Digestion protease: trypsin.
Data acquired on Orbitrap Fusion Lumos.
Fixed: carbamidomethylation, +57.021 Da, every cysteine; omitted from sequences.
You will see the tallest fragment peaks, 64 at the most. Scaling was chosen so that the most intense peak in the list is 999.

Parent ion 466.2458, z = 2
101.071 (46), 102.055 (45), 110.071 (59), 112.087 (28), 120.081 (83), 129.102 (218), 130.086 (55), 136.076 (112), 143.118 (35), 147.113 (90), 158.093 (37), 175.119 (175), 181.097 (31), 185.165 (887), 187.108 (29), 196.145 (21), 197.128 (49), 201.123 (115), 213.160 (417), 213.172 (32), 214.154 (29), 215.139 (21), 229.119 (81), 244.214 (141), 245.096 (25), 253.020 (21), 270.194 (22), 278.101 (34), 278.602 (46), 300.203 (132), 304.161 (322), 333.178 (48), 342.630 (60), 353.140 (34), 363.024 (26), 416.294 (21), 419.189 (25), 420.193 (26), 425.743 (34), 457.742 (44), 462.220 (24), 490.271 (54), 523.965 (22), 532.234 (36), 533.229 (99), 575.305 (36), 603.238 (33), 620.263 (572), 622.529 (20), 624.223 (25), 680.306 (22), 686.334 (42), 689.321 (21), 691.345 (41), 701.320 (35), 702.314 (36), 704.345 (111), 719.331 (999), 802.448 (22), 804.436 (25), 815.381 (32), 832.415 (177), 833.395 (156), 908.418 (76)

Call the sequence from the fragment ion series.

With a charge of 2+, the precursor at m/z 466.2458 amounts to 930.477 Da as a neutral molecule.

y fragments, read from the C-terminus, starting with one water and one proton (19.018):
y1 175.119: +156.101 = R
y2 304.161: +129.042 = E
y3 419.189: +115.028 = D
y4 533.229: +114.040 = N
y5 620.263: +87.034 = S
y6 719.331: +99.068 = V
y7 832.415: +113.084 = L/I
From: last y ion; to: whole peptide (MH+); difference: 99.07 = V

The peptide that matches is VLVSNDER, with a calculated mass of 930.477 Da. The mass differences alone cannot distinguish L from I.

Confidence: confident
Annotation: 175.119 = y1; 304.161 = y2; 419.189 = y3; 533.229 = y4; 620.263 = y5; 719.331 = y6; 832.415 = y7; 213.160 = b2; 158.093 = y1-NH3; 603.238 = y5-NH3; 701.320 = y6-H2O; 815.381 = y7-NH3; 185.165 = a2; 187.108 = int(VS); 102.055 = immonium E; 112.087 = immonium R-NH3